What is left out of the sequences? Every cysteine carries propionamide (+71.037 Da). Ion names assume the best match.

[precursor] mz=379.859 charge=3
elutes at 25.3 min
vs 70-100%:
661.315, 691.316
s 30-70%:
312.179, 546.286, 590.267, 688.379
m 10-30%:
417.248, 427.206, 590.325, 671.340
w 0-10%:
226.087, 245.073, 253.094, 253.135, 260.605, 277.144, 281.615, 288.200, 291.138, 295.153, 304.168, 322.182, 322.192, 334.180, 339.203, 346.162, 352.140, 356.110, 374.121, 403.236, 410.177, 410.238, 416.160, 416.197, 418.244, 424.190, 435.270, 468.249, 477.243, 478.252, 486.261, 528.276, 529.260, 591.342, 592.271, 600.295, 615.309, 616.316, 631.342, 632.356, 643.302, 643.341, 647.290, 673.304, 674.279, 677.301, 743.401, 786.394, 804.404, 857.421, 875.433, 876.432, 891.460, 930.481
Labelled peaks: 312.179: y2 | 427.206: y3 | 590.267: y4 | 691.316: y5 | 346.162: y5 2+ | 804.404: y6 | 875.433: y7 | 334.180: b3 | 295.153: y2-NH3 | 410.177: y3-NH3 | 673.304: y5-H2O | 786.394: y6-H2O | 857.421: y7-H2O | 416.160: int YDH
Matches:
1. YVALTYDHR [99%]
Explained intensity: 35%; Bond coverage: 6 of 8; Protein match: Dihydrolipoyllysine-residue succinyltransferase component of 2-oxoglutarate dehydrogenase complex, mitochondrial (DLST, P36957); Location: 417-425; Protein's organism: Homo sapiens; Residues whose order the peaks leave open: Y1-V2, H8-R9

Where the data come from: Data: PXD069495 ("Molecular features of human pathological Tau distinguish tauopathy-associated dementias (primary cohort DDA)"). Sample source (organism): Homo sapiens. Proteins were subjected to digestion with trypsin. MS/MS acquired on timsTOF Pro.